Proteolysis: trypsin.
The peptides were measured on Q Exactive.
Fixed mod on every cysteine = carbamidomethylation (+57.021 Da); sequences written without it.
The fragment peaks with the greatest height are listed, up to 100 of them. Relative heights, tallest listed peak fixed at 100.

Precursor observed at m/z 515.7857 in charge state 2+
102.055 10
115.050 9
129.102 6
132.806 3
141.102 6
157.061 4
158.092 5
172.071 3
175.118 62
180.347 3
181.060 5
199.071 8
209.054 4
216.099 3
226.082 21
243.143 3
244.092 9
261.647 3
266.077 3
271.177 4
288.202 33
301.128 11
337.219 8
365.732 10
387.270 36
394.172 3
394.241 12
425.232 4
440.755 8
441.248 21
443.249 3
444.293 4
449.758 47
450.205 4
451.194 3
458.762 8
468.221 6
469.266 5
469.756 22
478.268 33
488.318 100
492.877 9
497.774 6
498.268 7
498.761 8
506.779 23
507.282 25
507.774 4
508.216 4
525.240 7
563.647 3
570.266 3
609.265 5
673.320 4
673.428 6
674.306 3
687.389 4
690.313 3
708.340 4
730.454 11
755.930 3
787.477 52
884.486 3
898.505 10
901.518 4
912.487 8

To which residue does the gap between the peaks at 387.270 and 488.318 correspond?
Taking the difference yields 101.048, in agreement with threonine (T), residue mass 101.048.

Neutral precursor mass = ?
Using (m/z − 1.00728) × 2, the mass is 1029.557 Da.

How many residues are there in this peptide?
Residues: 8.

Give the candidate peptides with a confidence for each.
ENGK[GG]TVIR (0.99)

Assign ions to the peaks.
102.06 a(1)
158.09 y(1)-NH3
172.07 internal-NG
175.12 y(1)
216.10 a(2)
226.08 b(2)-H2O
244.09 b(2)
271.18 y(2)-NH3
288.20 y(2)
365.73 y(5)++
387.27 y(3)
394.24 y(6)++
488.32 y(4)
506.78 p-H2O++
507.28 p-H2O++ iso1
525.24 b(4)-H2O
730.45 y(5)
787.48 y(6)
884.49 y(7)-NH3
901.52 y(7)

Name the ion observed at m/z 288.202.
You are looking at y(2) at m/z 288.202, which corresponds to the last 2 residues (IR), charge 1+.